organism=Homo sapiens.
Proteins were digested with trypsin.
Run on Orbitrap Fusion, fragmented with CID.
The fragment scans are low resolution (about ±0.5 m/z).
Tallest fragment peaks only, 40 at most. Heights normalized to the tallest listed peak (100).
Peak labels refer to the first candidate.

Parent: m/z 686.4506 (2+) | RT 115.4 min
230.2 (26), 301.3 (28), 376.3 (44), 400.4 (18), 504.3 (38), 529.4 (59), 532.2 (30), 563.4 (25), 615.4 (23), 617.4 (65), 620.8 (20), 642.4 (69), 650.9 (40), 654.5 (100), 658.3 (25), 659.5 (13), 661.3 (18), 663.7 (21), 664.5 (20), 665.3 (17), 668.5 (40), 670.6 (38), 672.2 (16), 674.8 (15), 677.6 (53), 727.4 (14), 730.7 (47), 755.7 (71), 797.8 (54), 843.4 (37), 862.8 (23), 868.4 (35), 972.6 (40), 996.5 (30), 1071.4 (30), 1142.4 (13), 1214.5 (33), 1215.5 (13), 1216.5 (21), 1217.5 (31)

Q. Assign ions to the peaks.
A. 376.3 [y1] | 504.3 [y2] | 617.4 [y3] | 730.7 [y4] | 843.4 [y5] | 972.6 [y6] | 301.3 [b1] | 400.4 [b2] | 529.4 [b3] | 642.4 [b4] | 755.7 [b5] | 868.4 [b6] | 996.5 [b7] | 677.6 [precursor-18^2+]

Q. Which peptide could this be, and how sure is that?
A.
* (tmt)-AVELIIQK(tmt), high, 99%

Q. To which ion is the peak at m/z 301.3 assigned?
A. That peak, m/z 301.3, is b1: the first residue (A), charge 1+.

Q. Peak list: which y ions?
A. y1, y2, y3, y4, y5 and y6.

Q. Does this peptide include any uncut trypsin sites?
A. No missed sites.